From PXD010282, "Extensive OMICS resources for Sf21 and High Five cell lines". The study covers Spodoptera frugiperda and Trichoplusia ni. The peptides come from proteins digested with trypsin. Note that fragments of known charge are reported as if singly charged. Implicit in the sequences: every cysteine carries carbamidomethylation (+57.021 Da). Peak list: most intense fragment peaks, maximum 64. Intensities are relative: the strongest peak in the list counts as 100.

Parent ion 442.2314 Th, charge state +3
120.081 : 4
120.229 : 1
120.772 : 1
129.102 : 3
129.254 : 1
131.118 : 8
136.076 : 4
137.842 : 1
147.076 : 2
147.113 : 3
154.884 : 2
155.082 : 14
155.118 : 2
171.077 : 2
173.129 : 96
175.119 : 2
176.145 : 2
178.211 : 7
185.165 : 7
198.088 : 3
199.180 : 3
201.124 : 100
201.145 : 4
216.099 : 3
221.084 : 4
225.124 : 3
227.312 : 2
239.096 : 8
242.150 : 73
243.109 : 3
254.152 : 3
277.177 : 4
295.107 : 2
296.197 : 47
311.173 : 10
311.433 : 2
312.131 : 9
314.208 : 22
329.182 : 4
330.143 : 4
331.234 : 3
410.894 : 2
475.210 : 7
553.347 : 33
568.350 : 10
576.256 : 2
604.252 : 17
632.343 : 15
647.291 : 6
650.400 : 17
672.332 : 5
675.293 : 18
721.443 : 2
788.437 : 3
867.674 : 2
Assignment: RSCAEAPPAIPR (90%)
Mods: only the fixed ones | Elemental formula: C55H93N19O17S | Error: +0.5 ppm | Share of listed intensity explained: 18% | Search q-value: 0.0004 | Taxon: Trichoplusia ni
Fragment matches:
y1: 175.119
y5++: 277.177
b4: 475.210
y5: 553.347
a5: 576.256
b5: 604.252
a6: 647.291
y6: 650.400
b6: 675.293
y7: 721.443